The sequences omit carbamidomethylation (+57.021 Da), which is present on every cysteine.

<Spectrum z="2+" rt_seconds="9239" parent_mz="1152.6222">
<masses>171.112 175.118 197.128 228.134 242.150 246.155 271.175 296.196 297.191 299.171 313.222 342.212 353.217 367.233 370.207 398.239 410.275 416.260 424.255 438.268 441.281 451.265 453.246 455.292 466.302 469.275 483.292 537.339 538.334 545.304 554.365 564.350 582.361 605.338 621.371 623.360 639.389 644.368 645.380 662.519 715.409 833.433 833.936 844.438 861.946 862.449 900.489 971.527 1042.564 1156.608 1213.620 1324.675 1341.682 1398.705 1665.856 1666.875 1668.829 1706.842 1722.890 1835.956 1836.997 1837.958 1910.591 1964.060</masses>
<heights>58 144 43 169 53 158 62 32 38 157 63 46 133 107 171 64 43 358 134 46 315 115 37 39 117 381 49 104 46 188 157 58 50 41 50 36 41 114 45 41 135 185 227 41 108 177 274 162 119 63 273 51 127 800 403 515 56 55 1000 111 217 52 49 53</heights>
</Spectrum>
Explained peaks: {"y1 +R": 175.118, "y2 +A": 246.155, "y4 +GI": 416.260, "y5 +E": 545.304, "y6 +V": 644.368, "y7 +A": 715.409, "y9 +GQ": 900.489, "y10 +A": 971.527, "y11 +A": 1042.564, "y12 +N": 1156.608, "y13 +G": 1213.620, "y14 +Q": 1341.682, "y15 +G": 1398.705, "y18 +PGI": 1665.856, "y18²⁺": 833.433, "y19 +G": 1722.890, "y19²⁺": 861.946, "y20 +I": 1835.956, "b2 +AV": 171.112, "b3 +G": 228.134, "b5 +LG": 398.239, "b6 +A": 469.275, "b7 +I": 582.361, "b8 +G": 639.389, "y3-NH3": 342.212, "y14-NH3": 1324.675, "b6-H2O": 451.265, "b7-H2O": 564.350, "b8-H2O": 621.371, "a6": 441.281, "a7": 554.365, "internal LGA": 242.150, "internal IGQ": 299.171, "internal PGIGQ": 453.246, "y18²⁺ 13C": 833.936, "y19²⁺ 13C": 862.449}
Candidate sequences: {"AVGLGAIGPGIGQGNAAGQAVEGIAR": 0.99}
Mods: none
Formula: C98H166N32O32
Error: -2.1 ppm
Bond coverage: 19 of 25
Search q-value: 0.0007
Termini: one end was not made by the enzyme

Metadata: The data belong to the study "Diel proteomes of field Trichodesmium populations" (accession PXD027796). Recorded for this sample: organism: Trichodesmium; material: colonies of mixed morphology; setting: open ocean surface, subtropical Atlantic; extract: SDS protein extract, tryptic digest. The protease used was trypsin. Acquired on Q Exactive HF.